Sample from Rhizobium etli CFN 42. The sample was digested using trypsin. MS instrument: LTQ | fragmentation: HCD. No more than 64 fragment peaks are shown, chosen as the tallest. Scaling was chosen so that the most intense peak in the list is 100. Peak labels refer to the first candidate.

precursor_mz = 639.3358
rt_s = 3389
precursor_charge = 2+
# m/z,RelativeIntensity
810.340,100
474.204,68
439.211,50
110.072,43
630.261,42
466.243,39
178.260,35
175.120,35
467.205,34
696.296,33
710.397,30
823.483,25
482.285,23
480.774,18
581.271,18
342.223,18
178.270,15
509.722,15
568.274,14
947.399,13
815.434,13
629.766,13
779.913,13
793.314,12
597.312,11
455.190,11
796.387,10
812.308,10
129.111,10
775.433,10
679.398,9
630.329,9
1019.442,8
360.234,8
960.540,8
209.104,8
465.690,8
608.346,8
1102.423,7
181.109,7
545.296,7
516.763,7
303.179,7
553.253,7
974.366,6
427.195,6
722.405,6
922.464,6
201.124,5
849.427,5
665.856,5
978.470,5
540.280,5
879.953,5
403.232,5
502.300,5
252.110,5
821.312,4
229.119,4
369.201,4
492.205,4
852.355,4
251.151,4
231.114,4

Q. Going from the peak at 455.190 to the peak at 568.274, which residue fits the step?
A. Observed 113.084, residue mass 113.084, matched to leucine or isoleucine (L/I).

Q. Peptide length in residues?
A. Number of residues: 11.

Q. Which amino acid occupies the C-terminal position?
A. Arginine (R)

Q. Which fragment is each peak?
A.
mz,ion
175.120,y1
369.201,y3
482.285,y4
597.312,y5
710.397,y6
823.483,y7
960.540,y8
480.774,y8²⁺
545.296,y9²⁺
455.190,b4
568.274,b5
796.387,b7
427.195,a4
540.280,a5
630.329,p-H2O²⁺
110.072,Imm-H

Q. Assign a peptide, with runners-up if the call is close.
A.
* STEHLLDLGHR [secure]